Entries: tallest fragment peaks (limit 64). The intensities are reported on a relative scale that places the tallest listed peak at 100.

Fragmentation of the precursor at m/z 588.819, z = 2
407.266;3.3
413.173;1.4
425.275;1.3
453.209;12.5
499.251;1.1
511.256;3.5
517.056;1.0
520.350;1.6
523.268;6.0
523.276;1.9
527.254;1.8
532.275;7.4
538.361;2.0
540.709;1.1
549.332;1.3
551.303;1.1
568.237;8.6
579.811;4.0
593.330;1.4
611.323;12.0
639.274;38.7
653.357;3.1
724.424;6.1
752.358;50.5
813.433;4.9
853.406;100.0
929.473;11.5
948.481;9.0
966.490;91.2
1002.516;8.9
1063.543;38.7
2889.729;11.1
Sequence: IPLTIADYDR [0.99]
Matched intensity: 87%
Backbone bonds with an ion: 8 of 9
Residues whose order the peaks leave open: Y8-D9
Assignments:
407.266  b4-H2O
425.275  b4
453.209  y3
520.350  b5-H2O
523.268  y9-H2O++
532.275  y9++
538.361  b5
568.237  y4
579.811  prec-H2O++
639.274  y5
724.424  b7
752.358  y6
853.406  y7
948.481  y8-H2O
966.490  y8
1002.516  b9
1063.543  y9

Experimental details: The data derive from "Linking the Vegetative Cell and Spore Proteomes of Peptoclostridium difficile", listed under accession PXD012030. Source organism: Clostridioides difficile 630. Bead-beating lysis, reduction/alkylation, Lys-C/trypsin digestion, C18 desalting, ZIC-HILIC fractionation into 10 fractions; nanoLC C18 (120 min gradient) on Apex Ultra 7 T FT-ICR, data-dependent MS/MS; 15N metabolic labelling of vegetative cells. Experimental condition: strain: 630; method: 15N metabolic labelling; ZIC-HILIC fractionation; nanoLC FT-ICR MS/MS. Proteins were cut into peptides with trypsin.